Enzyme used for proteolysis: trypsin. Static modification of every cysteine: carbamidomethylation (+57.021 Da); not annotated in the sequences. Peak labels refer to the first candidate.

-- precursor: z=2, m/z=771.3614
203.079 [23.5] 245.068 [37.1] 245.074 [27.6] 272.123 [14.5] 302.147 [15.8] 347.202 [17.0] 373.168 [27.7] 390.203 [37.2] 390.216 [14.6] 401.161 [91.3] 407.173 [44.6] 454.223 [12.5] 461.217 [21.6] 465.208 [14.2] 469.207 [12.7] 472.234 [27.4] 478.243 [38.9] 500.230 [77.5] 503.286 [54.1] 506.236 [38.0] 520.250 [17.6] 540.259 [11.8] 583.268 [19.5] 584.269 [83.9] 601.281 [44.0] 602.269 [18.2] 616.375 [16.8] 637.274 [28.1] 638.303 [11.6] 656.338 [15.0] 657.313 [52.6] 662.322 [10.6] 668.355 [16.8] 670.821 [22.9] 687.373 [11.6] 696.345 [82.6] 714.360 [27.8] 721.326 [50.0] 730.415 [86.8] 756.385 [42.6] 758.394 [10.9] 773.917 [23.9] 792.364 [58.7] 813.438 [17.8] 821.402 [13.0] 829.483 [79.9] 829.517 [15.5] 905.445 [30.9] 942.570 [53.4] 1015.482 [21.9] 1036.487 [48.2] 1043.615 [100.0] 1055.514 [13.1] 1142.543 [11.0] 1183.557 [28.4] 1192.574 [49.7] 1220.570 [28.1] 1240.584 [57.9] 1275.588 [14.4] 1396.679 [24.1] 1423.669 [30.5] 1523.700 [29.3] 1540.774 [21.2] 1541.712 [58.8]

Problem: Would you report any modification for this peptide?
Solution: Negative.

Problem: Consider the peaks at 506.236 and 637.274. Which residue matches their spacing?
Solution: The step is 131.038; methionine (M) has residue mass 131.040 and matches it.

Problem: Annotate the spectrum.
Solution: PYGF internal at 465.208; y4-18 at 469.207; a5 at 478.243; b5 at 506.236; y10-18(2+) at 583.268; y5 at 584.269; b6 at 637.274; b12(2+) at 638.303; y6 at 721.326; y7 at 792.364; b8 at 821.402; y8 at 905.445; y9 at 1036.487; b10 at 1055.514; y10 at 1183.557; y11 at 1240.584; b12 at 1275.588; p at 1541.712

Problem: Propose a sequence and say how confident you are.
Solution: MAVGFMLAHPYGFT 0.99

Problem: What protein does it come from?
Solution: Pancreatic alpha-amylase (AMY2A, P04746, Homo sapiens), residues 338 to 351 (not unique: other genes encoding it, 2).

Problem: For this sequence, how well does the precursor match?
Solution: We calculate m/z 771.3676, so the error is -8.1 ppm.